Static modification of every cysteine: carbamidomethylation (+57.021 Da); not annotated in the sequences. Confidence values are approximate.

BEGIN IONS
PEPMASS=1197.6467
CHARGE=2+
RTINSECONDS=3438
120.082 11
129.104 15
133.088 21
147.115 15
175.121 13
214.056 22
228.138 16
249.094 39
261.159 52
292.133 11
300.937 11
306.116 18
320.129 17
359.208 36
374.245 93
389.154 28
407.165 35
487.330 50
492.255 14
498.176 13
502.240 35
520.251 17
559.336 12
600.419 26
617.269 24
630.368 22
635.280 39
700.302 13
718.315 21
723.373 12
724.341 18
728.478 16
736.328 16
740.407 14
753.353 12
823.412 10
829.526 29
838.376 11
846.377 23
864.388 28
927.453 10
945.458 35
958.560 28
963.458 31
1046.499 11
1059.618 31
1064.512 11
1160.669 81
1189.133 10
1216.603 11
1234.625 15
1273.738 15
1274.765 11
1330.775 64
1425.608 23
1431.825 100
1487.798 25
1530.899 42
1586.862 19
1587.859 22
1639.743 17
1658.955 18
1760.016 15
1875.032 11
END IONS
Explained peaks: 147.115 (y1+ +K) | 261.159 (y2+ +N) | 374.245 (y3+ +L) | 487.330 (y4+ +I) | 600.419 (y5+ +L) | 728.478 (y6+ +Q) | 829.526 (y7+ +T) | 1059.618 (y9+ +TE) | 1160.669 (y10+ +T) | 1330.775 (y12+ +GI) | 1431.825 (y13+ +T) | 1530.899 (y14+ +V) | 1658.955 (y15+ +Q) | 1760.016 (y16+ +T) | 1875.032 (y17+ +D) | 249.094 (b2+ +TM(+15.99)) | 306.116 (b3+ +G) | 407.165 (b4+ +T) | 520.251 (b5+ +L) | 635.280 (b6+ +D) | 736.328 (b7+ +T) | 864.388 (b8+ +Q) | 963.458 (b9+ +V) | 1064.512 (b10+ +T) | 1234.625 (b12+ +GI) | 129.104 (y1-H2O+) | 389.154 (b4-H2O+) | 502.240 (b5-H2O+) | 617.269 (b6-H2O+) | 718.315 (b7-H2O+) | 846.377 (b8-H2O+) | 1046.499 (b10-H2O+) | 1216.603 (b12-H2O+) | 492.255 (a5+) | 1189.133 (precursor-NH3++) | 228.138 (internal QV)
Proposed peptide: TM(+15.99)GTLDTQVTGITTETQLILNK
Match probability: 0.99
Molecular formula: C101H176N26O38S
Precursor error: +17.9 ppm
Share of listed intensity explained: 69%
Backbone bonds with an ion: 18 of 21
Organism: Brochothrix thermosphacta
Neutral mass: 2393.279 Da
Stretches of unproven order: T1-M2, G11-I12, T14-E15

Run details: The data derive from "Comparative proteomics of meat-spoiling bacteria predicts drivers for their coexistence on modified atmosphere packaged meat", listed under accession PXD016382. Recorded for this sample: material: bacterial cells; medium: meat simulation medium; time: exponential growth phase. Proteins were cut into peptides with trypsin. Instrument: Q Exactive HF-X; fragmentation: HCD.